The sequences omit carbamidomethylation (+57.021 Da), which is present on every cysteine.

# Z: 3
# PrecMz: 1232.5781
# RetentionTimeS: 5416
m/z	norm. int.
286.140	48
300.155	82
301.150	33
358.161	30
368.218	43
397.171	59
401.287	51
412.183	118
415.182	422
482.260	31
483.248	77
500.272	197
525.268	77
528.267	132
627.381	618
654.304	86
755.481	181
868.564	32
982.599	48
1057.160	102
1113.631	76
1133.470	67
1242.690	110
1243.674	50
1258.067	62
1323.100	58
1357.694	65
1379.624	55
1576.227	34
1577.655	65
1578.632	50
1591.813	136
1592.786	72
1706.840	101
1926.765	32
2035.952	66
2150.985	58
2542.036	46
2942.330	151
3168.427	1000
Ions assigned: 401.287 = y3, 627.381 = y5, 755.481 = y6, 868.564 = y7, 982.599 = y8, 1113.631 = y9, 1242.690 = y10, 1357.694 = y11, 1591.813 = y13, 1706.840 = y14, 2150.985 = y18, 1258.067 = y21++, 2942.330 = y25, 3168.427 = y27, 300.155 = b3, 415.182 = b4, 528.267 = b5, 1576.227 = y27-NH3++, 397.171 = b4-H2O, 500.272 = a5, 358.161 = int LED, 412.183 = int PEGQ, 525.268 = int PEGQI, 654.304 = int PEGQIE
Proposed sequence: GLEDIPEGQIESNYDETVDSFDEMNLKPELLR
Conf.: 99%
PTMs: none
Molecular formula: C159H247N39O60S
Intensity explained: 81%
From protein: ATP-dependent RNA helicase eIF4A (SMACR_00367, A0A8S8ZRD4)
Position in protein: 6-37
Order taken from the database: G1-E3, P6-E7, G8-E11, S12-Y14, D15-V18, S20-F21, P28-E29, L30-R32

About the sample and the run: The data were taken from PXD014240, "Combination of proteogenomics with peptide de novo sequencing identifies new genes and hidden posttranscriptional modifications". The origin of the sample is Sordaria macrospora. Sample details: strain: R19027 (wild type); genotype: wild type; genome: PRJNA391581; material: mycelium; time: 7 days; medium: BMM liquid medium; method: trypsin digestion, pH 8. enzyme=trypsin.